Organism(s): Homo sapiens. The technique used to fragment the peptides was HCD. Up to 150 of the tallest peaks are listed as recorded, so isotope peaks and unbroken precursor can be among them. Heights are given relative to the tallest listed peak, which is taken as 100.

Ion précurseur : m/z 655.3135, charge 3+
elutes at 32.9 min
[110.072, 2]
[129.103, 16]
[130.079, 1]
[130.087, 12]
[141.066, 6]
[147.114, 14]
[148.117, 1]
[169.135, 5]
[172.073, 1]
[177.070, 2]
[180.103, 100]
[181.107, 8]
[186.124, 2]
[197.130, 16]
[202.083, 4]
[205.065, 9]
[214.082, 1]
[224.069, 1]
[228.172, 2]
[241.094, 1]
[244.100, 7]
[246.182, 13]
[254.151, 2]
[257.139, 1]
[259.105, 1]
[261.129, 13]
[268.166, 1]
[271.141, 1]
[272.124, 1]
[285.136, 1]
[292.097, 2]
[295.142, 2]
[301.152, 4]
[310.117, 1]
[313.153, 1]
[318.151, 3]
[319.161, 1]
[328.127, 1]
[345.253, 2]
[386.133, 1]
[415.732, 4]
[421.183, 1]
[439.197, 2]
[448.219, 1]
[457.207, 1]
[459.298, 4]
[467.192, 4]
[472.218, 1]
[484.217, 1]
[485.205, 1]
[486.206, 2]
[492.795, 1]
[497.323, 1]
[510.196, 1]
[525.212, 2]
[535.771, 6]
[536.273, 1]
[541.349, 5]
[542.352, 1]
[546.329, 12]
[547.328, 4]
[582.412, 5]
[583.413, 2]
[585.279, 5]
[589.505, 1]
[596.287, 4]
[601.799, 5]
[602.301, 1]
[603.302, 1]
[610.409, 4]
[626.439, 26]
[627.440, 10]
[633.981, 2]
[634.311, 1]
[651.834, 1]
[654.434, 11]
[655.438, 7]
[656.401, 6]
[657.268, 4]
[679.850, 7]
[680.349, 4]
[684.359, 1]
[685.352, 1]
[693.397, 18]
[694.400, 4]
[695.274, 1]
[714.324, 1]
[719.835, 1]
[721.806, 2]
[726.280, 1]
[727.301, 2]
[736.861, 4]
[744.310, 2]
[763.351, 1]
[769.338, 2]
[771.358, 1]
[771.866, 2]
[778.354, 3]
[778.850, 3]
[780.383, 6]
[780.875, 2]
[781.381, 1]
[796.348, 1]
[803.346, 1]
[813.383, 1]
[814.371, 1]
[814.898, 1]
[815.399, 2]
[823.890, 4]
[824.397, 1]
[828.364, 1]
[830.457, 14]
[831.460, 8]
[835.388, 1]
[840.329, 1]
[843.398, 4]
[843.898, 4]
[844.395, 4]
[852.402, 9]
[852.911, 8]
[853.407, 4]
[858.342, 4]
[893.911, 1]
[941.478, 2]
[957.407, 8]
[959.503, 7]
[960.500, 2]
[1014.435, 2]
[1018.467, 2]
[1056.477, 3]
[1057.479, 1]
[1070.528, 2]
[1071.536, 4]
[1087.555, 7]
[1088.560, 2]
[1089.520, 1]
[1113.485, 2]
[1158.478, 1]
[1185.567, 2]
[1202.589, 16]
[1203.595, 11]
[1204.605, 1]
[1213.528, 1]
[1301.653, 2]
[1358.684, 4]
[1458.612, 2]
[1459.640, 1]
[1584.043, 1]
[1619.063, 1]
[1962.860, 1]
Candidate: IM[+15.9949]GSSNGVDQEHFSNVVK
Est. probability: 99%
Other contenders: none
Precursor mass error: +4.1 ppm; Intensity explained: 48%; Backbone bonds with an ion: 16 of 17; Protein: Tropomodulin-3 (TMOD3, Q9NYL9); Protein positions: 152-169
What each peak is: 147.114: y1, 246.182: y2, 345.253: y3, 459.298: y4, 546.329: y5, 693.397: y6, 830.457: y7, 415.732: y7(2+), 959.503: y8, 1087.555: y9, 1202.589: y10, 601.799: y10(2+), 1301.653: y11, 1358.684: y12, 679.850: y12(2+), 736.861: y13(2+), 780.383: y14(2+), 823.890: y15(2+), 852.402: y16(2+), 261.129: b2, 318.151: b3, 129.103: y1-18, 130.087: y1-17, 228.172: y2-18, 941.478: y8-18, 1070.528: y9-17, 535.771: y9-17(2+), 1185.567: y10-17, 771.866: y14-17(2+), 814.898: y15-18(2+), 843.398: y16-18(2+), 197.130: b2-64, 254.151: b3-64, 813.383: b9-64, 744.310: b14-18(2+), 633.981: parent-64(3+), 241.094: internal SNG-18, 259.105: internal SNG, 271.141: internal NGV, 272.124: internal GVD, 292.097: internal M[+15.9949]GS, 301.152: internal SNV, 448.219: internal FSNV, 510.196: internal DQEH, 110.072: immonium H, 148.117: y1 isotope, 536.273: y9-17(2+) isotope, 547.328: y5 isotope, 602.301: y10(2+) isotope, 634.311: parent-64(3+) isotope, 680.349: y12(2+) isotope, 694.400: y6 isotope, 815.399: y15-18(2+) isotope, 824.397: y15(2+) isotope, 831.460: y7 isotope, 843.898: y16-18(2+) isotope, 844.395: y16-18(2+) 2nd isotope, 852.911: y16(2+) isotope, 853.407: y16(2+) 2nd isotope, 960.500: y8 isotope, 1088.560: y9 isotope, 1203.595: y10 isotope, 1204.605: y10 2nd isotope